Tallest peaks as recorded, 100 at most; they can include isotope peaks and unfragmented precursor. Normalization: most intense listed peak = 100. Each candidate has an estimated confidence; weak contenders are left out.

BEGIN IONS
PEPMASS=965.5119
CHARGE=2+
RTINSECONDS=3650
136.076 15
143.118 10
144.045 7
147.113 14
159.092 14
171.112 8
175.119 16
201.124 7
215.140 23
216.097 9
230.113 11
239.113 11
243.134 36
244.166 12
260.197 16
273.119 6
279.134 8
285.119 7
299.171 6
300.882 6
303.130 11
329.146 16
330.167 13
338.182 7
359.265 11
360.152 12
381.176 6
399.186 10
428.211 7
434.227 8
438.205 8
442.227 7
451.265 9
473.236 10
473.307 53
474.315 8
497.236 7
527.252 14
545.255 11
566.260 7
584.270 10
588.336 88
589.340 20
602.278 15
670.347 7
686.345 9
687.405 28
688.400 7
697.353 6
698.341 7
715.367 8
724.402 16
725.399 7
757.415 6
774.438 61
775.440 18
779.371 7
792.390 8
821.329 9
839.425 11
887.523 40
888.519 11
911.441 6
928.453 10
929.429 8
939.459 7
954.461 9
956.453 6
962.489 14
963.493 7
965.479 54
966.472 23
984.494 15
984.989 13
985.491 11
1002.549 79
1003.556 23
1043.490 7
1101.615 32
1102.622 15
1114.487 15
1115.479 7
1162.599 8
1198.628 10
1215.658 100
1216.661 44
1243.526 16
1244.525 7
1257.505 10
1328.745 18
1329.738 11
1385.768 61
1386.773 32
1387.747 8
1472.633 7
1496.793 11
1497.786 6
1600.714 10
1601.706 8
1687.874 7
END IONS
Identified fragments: y1 (147.113) | y2 (260.197) | y3 (359.265) | y4 (473.307) | y5 (588.336) | y6 (687.405) | y7 (774.438) | y8 (887.523) | y9 (1002.549) | y10 (1101.615) | y11 (1215.658) | y12 (1328.745) | y13 (1385.768) | y14(2+) (757.415) | y16 (1687.874) | b2 (243.134) | b3 (330.167) | b5 (545.255) | b6 (602.278) | b7 (715.367) | b10 (1043.490) | y11-NH3 (1198.628) | y14-NH3 (1496.793) | b4-H2O (399.186) | b5-H2O (527.252) | b6-H2O (584.270) | b7-H2O (697.353) | b7-NH3 (698.341) | b9-NH3 (911.441) | a2 (215.140) | int GI-CO (143.118) | int GI (171.112) | int LS (201.124) | int SQ (216.097) | int SQG (273.119) | int SSQ-H2O (285.119) | int QGI (299.171) | int SSQ (303.130) | int NVN[Deamidated] (329.146) | int SSQG (360.152) | int VN[Deamidated]NV (428.211) | int INVN[Deamidated] (442.227) | y4 isotope (474.315) | y5 isotope (589.340) | y7 isotope (775.440) | y8 isotope (888.519) | y9 isotope (1003.556) | y10 isotope (1102.622) | y11 isotope (1216.661) | y12 isotope (1329.738) | y13 isotope (1386.773) | y14-NH3 isotope (1497.786)
Likeliest peptide: LESSQGINVN[Deamidated]LSVN[Deamidated]NVLK
Certainty: 95%
Alternatives: LESSQGINVN[Deamidated]LSVNN[Deamidated]VLK (prob. 5%)
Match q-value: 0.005; Measured neutral mass: 1929.009 Da; Order not shown by the fragments: L1-E2

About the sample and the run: Sample source (organism): Cricetulus griseus. Experimental condition: strain: CHO cells; material: cells; extract: cell surface capture N-glycopeptides (biotin hydrazide, streptavidin, PNGaseF release). Protease for the digest: trypsin. The instrument used was Q Exactive HF-X.